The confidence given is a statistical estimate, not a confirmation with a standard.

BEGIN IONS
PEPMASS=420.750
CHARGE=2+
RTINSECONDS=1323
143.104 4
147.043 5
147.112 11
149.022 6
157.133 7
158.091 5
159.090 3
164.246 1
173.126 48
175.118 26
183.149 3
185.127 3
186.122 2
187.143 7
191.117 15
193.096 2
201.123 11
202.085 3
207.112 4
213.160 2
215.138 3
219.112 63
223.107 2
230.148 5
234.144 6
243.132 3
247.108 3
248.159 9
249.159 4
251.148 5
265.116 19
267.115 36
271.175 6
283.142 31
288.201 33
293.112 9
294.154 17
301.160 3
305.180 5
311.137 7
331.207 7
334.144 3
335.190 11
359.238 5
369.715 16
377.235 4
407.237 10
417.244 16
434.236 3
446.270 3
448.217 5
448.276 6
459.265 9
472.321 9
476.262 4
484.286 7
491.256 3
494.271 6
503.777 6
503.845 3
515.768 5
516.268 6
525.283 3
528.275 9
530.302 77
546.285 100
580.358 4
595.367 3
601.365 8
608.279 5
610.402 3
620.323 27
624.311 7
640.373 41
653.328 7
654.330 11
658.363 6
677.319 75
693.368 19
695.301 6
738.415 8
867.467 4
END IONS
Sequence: SLGVHISK, strong, 90%
PTMs: none
Elemental formula: C37H65N11O11
Monoisotopic mass: 839.4865 Da
Backbone bonds with an ion: 6 of 7
Stretches of unproven order: G3-V4
Interpreted peaks: y1 = 147.112, a2 = 173.126, b2 = 201.123, a3 = 230.148, y2 = 234.144, y7^2+ = 377.235, b5-18 = 476.262, y4 = 484.286, b5 = 494.271, y6 = 640.373

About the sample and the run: Sample origin: Arabidopsis thaliana. Sample conditions: strain: PSB-D cell culture; material: cell suspension culture cells. The peptides come from proteins digested with trypsin. Instrument of acquisition: Q Exactive.